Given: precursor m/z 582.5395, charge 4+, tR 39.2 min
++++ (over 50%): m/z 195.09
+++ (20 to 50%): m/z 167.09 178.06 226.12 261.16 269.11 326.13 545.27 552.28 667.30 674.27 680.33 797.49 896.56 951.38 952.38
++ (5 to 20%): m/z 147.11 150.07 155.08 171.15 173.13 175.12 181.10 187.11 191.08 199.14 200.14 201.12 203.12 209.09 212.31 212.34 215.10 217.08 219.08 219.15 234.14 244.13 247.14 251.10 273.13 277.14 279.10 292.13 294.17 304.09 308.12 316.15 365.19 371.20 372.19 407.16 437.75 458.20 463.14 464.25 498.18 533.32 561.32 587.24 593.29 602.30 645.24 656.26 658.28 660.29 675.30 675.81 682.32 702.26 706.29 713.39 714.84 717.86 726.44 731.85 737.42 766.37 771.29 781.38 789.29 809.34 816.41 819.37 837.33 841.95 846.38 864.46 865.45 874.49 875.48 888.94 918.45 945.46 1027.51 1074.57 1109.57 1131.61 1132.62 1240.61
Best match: GHMGDFGSIHRPGIVVDYQNK (almost certain)
Chemical formula: C102H155N31O30S | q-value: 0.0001 | Protein: DBIRD complex subunit ZNF326 (ZNF326, Q5BKZ1) | Residues: 205-225 | Order not shown by the fragments: G1-H2, G4-D5, H10-I14, Y18-Q19
Labelled peaks:
147.11,y(1)
167.09,a(2)
195.09,b(2)
244.13,y(2)-NH3
261.16,y(2)
292.13,internal FGS
304.09,internal MGD
308.12,b(3)-H2O
326.13,b(3)
371.20,y(3)-H2O
372.19,y(3)-NH3
407.16,internal DYQ
498.18,b(5)
552.28,y(4)
645.24,b(6)
667.30,y(5)
674.27,a(7)
702.26,b(7)
713.39,y(12) 2+
731.85,b(14) 2+
766.37,y(6)
771.29,b(8)-H2O
781.38,b(15) 2+
789.29,b(8)
841.95,y(15) 2+
865.45,y(7)

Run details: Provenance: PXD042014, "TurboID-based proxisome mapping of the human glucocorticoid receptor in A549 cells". Sample origin: Homo sapiens. Experimental condition: strain: A549; material: cells; extract: streptavidin pull-down of biotinylated proteins. The digestion used trypsin. Instrument: Q Exactive HF; fragmentation: HCD.